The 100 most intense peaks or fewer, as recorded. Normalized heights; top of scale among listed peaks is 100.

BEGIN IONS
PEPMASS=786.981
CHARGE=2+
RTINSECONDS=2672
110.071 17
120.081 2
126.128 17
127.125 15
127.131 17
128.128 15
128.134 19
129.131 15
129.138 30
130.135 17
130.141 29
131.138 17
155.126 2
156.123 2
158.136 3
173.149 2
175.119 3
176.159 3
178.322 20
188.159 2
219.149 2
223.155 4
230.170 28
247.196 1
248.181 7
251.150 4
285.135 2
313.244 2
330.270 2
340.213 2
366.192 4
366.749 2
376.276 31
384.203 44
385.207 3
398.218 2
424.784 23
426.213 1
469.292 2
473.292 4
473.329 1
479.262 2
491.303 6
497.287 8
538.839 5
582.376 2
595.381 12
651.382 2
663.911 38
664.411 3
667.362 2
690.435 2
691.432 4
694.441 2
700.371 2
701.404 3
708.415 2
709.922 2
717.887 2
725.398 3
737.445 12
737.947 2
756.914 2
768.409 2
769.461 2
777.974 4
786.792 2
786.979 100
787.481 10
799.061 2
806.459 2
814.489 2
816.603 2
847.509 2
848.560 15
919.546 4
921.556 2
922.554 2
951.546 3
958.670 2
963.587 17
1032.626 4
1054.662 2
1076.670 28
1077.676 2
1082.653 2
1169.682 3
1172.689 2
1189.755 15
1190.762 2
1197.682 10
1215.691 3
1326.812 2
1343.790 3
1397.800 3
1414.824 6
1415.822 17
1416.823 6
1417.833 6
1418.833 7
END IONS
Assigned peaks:
ion	m/z
Imm-H	110.071
Imm-F	120.081
reporter	126.128
reporter	127.125
reporter	127.131
reporter	128.128
reporter	128.134
reporter	129.131
reporter	129.138
reporter	130.135
reporter	130.141
reporter	131.138
a2	219.149
int. HI-CO	223.155
tag ion	230.170
int. HI	251.150
int. FH	285.135
b3-H2O	366.192
y1	376.276
b3	384.203
b3 13C	385.207
int. FHI	398.218
a4	469.292
y2-H2O	473.292
int. HILD	479.262
y2	491.303
b4	497.287
y5++	538.839
y6++	595.381
y7++	663.911
y7++ 13C	664.411
int. LDK[TMT6plex]D	701.404
b6	725.398
y8++	737.445
y8++ 13C	737.947
precursor-H2O++	777.974
precursor++	786.979
precursor++ 13C	787.481
y3	848.560
y4	963.587
a7	1054.662
y5	1076.670
y5 13C	1077.676
b7	1082.653
a8	1169.682
y6	1189.755
y6 13C	1190.762
b8	1197.682
y7	1326.812
Proposed peptides:
  VFHILDK[TMT6plex]DK[TMT6plex], probability 0.99
Chemical formula: C68[13C]8H123N15[15N]2O18
Calculated monoisotopic mass: 1571.9441 Da
Protein match: Parvalbumin alpha (Pvalb, P32848)
Position in protein: 47-55
Species: Mus musculus
Observed mass: 1571.947 Da
Stretches of unproven order: none

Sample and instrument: Taxonomy: Mus musculus. Recorded for this sample: strain: C57BL/6J; material: quadriceps muscle; extract: TiO2 phosphopeptide enrichment (acetyl-lysine flow-through); sex: male; mixed groups: young, aged, aged + Corylin, pooled reference. Enzymatic digestion was performed using trypsin. Analysis was carried out on Orbitrap Fusion Lumos.